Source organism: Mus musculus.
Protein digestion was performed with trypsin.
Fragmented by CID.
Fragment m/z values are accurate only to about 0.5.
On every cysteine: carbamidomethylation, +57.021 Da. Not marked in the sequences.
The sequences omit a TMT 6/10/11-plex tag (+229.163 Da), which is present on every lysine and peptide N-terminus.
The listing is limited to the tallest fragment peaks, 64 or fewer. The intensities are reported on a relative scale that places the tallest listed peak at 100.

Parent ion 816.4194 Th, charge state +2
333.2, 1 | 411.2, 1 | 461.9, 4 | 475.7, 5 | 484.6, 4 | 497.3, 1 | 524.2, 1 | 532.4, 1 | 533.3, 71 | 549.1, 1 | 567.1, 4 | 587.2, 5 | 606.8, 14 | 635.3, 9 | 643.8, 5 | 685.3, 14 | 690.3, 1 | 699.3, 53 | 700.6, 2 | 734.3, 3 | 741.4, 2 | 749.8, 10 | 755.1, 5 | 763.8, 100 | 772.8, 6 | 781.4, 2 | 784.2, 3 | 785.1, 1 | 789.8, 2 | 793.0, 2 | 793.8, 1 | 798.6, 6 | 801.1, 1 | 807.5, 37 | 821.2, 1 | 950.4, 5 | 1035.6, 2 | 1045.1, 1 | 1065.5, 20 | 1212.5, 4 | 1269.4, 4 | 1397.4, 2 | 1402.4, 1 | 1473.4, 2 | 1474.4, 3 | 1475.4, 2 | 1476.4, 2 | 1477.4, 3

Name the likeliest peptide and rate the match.
KFSEDFGQES, probability 99%

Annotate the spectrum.
567.1: y5; 587.2: b1; 734.3: b2; 950.4: b4; 1065.5: b5; 533.3: b5^2; 1212.5: b6; 606.8: b6^2; 1269.4: b7; 635.3: b7^2; 699.3: b8^2; 763.8: b9^2; 549.1: y5-18; 807.5: prec-18^2

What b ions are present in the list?
b1, b2, b4, b5, b6, b7, b8 and b9.

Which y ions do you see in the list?
y5.

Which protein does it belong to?
Vacuolar protein sorting-associated protein 4A (Vps4a, Q8VEJ9), residues 428 to 437.

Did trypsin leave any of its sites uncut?
Uncut after K1; total 1.